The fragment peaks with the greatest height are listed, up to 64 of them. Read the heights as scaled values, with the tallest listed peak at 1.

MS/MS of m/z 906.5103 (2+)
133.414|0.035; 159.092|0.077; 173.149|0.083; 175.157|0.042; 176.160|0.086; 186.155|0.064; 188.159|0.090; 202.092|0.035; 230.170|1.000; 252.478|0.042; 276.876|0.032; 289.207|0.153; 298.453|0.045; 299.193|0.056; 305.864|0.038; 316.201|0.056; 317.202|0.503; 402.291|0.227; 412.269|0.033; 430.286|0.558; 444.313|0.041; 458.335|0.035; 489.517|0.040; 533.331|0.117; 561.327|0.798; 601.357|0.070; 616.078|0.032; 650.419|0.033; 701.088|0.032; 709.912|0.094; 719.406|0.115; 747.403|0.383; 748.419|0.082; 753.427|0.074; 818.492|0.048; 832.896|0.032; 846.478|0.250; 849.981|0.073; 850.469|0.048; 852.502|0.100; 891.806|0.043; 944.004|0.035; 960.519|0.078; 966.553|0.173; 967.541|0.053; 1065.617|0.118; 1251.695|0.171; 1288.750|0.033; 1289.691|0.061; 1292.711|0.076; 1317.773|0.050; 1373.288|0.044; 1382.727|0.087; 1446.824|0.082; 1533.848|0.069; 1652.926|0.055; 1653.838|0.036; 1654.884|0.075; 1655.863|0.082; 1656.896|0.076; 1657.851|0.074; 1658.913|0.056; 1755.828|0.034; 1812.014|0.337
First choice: (tmt)-SLMWVNK(tmt)ESFL
Est. probability: 99%
Alternative assignments: none in contention
Modifications: a TMT 6/10/11-plex tag on the N-terminus and a TMT 6/10/11-plex tag on K7; Elemental formula: C79[13C]8H136N16[15N]2O21S; Monoisotopic mass: 1811.0057 Da; Protein match: CB1 cannabinoid receptor-interacting protein 1 (Cnrip1, Q5M8N0); Position in protein: 154-164; Species: Mus musculus; Observed mass: 1811.006 Da; Order taken from the database: F10-L11
Explained peaks: 852.502 = y5; 966.553 = y6; 1065.617 = y7; 1251.695 = y8; 1382.727 = y9; 748.419 = y10++; 317.202 = b1; 430.286 = b2; 561.327 = b3; 747.403 = b4; 846.478 = b5; 960.519 = b6; 1317.773 = b7; 1446.824 = b8; 1533.848 = b9; 412.269 = b2-H2O; 289.207 = a1; 402.291 = a2; 533.331 = a3; 719.406 = a4; 1812.014 = precursor; 159.092 = immonium W; 230.170 = cleaved tag

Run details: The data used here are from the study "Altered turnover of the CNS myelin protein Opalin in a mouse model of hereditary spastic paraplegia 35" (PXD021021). The sample was prepared from Mus musculus. Recorded for this sample: material: brain myelin; mixed conditions: wild type and FA2H knockout at 6, 13 and 17 months. Digestion protease: trypsin. The instrument used was LTQ Orbitrap Velos. Peaks come from MaxQuant's processed lists, in which most multiply charged fragments are given as 1+.